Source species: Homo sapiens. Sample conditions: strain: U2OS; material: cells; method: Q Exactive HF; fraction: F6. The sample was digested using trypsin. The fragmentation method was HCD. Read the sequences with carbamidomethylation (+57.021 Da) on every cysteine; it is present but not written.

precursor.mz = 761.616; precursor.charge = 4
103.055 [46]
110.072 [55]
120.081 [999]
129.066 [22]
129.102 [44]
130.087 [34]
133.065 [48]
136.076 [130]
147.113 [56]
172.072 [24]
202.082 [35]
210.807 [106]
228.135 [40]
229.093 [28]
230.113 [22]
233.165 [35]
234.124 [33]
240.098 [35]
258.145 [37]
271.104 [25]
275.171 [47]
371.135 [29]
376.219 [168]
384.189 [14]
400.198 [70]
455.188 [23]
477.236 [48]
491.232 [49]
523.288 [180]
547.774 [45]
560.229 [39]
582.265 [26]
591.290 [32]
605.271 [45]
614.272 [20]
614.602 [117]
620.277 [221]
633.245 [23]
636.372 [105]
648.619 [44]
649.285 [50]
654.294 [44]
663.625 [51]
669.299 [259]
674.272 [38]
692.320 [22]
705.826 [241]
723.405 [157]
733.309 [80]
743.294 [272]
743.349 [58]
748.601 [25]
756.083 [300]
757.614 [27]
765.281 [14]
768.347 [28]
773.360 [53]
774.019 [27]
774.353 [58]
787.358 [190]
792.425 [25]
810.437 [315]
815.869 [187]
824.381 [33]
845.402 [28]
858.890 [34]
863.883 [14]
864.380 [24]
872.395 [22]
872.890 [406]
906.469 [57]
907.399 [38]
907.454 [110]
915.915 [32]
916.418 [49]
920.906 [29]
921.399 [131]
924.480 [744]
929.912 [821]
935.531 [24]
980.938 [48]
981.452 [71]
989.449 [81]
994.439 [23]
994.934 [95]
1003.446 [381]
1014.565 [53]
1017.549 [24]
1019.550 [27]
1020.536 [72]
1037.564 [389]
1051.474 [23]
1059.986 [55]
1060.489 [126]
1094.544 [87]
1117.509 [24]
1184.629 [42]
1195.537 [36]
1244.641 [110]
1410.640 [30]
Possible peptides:
- ISCRPETHISNDYGNNFLNSSLFTQK as its M+1 isotope	0.90
Modifications: only the fixed ones; Theoretical neutral mass: 3041.4301 Da; Measured neutral mass: 3042.435 Da (M+1 peak); Residues the ladder does not order: I1-E6, T7-H8, N11-D12
Peaks accounted for:
m/z 110.072: H immonium
m/z 120.081: F immonium
m/z 129.102: y1-H2O+
m/z 130.087: y1-NH3+
m/z 136.076: Y immonium
m/z 147.113: y1+
m/z 172.072: int. GN
m/z 202.082: int. SN
m/z 228.135: int. LN
m/z 229.093: int. NN
m/z 230.113: int. TQ
m/z 258.145: y2-NH3+
m/z 275.171: y2+
m/z 376.219: y3+
m/z 491.232: b8++
m/z 523.288: y4+
m/z 547.774: b9++
m/z 582.265: b15+++
m/z 591.290: b10++
m/z 620.277: b16+++
m/z 636.372: y5+
m/z 669.299: b17+++
m/z 705.826: b12++
m/z 723.405: y6+
m/z 743.349: b6+
m/z 774.019: b20+++
m/z 774.353: b20+++ isotope
m/z 787.358: b13++
m/z 792.425: y7-H2O+
m/z 810.437: y7+
m/z 815.869: b14++
m/z 863.883: b15-H2O++
m/z 864.380: b15-NH3++
m/z 872.890: b15++
m/z 906.469: y8-H2O+
m/z 907.454: y8-NH3+
m/z 920.906: b16-H2O++
m/z 921.399: b16-NH3++
m/z 924.480: y8+
m/z 929.912: b16++
m/z 981.452: b8+
m/z 994.439: b17-H2O++
m/z 994.934: b17-NH3++
m/z 1003.446: b17++
m/z 1019.550: y9-H2O+
m/z 1020.536: y9-NH3+
m/z 1037.564: y9+
m/z 1051.474: b18-NH3++
m/z 1059.986: b18++
m/z 1060.489: b18++ isotope
m/z 1094.544: b9+
m/z 1184.629: y10+
m/z 1195.537: b21-NH3++
m/z 1410.640: b12+